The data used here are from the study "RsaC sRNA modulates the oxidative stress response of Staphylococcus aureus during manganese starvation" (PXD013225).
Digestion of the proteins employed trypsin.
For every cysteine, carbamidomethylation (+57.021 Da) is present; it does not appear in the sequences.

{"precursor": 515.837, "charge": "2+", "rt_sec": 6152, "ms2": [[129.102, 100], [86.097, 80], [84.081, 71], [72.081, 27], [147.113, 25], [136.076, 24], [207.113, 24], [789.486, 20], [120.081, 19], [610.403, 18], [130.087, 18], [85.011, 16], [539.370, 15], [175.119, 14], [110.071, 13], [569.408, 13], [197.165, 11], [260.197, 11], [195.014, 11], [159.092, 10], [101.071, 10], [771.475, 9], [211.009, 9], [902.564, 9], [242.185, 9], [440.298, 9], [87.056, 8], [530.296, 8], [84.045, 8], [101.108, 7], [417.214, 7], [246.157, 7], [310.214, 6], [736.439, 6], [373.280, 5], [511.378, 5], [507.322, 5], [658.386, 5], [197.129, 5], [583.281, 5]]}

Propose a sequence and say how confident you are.
KIGYPVIIK - near certain

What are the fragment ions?
72.08 [immonium V], 84.08 [immonium K-NH3], 86.10 [immonium L/I], 101.11 [a1], 129.10 [y1-H2O], 130.09 [y1-NH3], 136.08 [immonium Y], 147.11 [y1], 242.19 [b2], 260.20 [y2], 310.21 [int(PVI)], 373.28 [y3], 417.21 [int(GYPV)], 507.32 [prec-NH3^2+], 569.41 [y5], 658.39 [b6], 771.48 [b7], 789.49 [y7], 902.56 [y8]
Further peaks fit a co-eluting peptide: RIAVVAPTYAGGLKK (3+), giving 440.30 [b4], 539.37 [b5], 610.40 [b6], 736.44 [y7]